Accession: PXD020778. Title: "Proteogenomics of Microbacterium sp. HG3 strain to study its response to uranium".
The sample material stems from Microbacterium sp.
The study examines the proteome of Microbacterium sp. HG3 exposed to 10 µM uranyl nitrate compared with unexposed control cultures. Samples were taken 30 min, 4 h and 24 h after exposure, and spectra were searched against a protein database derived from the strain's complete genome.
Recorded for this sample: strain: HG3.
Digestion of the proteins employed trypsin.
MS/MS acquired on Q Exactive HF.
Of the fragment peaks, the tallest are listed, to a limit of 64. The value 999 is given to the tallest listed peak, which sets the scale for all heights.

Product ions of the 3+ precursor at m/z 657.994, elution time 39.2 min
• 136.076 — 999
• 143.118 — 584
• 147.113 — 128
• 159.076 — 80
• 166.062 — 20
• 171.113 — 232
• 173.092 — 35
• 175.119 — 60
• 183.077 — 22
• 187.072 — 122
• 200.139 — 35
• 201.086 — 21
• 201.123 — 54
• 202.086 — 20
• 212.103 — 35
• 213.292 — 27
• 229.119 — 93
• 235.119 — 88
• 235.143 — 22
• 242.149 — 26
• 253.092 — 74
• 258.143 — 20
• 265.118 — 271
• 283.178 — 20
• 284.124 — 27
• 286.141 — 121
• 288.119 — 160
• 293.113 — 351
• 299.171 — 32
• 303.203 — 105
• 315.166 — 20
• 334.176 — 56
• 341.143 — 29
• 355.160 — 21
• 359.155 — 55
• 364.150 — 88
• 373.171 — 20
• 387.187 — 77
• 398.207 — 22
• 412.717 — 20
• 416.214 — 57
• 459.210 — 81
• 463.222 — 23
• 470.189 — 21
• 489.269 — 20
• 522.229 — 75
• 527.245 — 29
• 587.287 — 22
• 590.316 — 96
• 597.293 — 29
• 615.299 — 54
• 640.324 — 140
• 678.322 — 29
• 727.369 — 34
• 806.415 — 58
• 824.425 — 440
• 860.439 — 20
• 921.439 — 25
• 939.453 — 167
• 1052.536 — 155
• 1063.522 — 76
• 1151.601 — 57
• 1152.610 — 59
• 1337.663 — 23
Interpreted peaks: Y immonium at 136.076 | a2 at 143.118 | y1 at 147.113 | int(TG) at 159.076 | b2 at 171.113 | int(AT) at 173.092 | int(EA-H2O) at 183.077 | int(GE) at 187.072 | int(EA) at 201.086 | int(EV-CO) at 201.123 | int(EV) at 229.119 | int(PH) at 235.119 | int(YE-CO) at 265.118 | int(GEV) at 286.141 | int(TGE) at 288.119 | int(YE) at 293.113 | y3 at 303.203 | b3 at 334.176 | int(EATG) at 359.155 | int(YEA) at 364.150 | int(TGEV) at 387.187 | y8²⁺ at 412.717 | b4 at 463.222 | y5 at 489.269 | int(PHTAD) at 522.229 | y6 at 590.316 | y7 at 727.369 | y8-H2O at 806.415 | y8 at 824.425 | y9-H2O at 921.439 | y9 at 939.453 | y10 at 1052.536 | y11 at 1151.601 | y11+i at 1152.610 | y13 at 1337.663
Sequence: AVYEATGEVIDPHTADGVK [99%]
Stretches of unproven order: A1-V2, A5-T6, G7-E8, A15-D16, G17-V18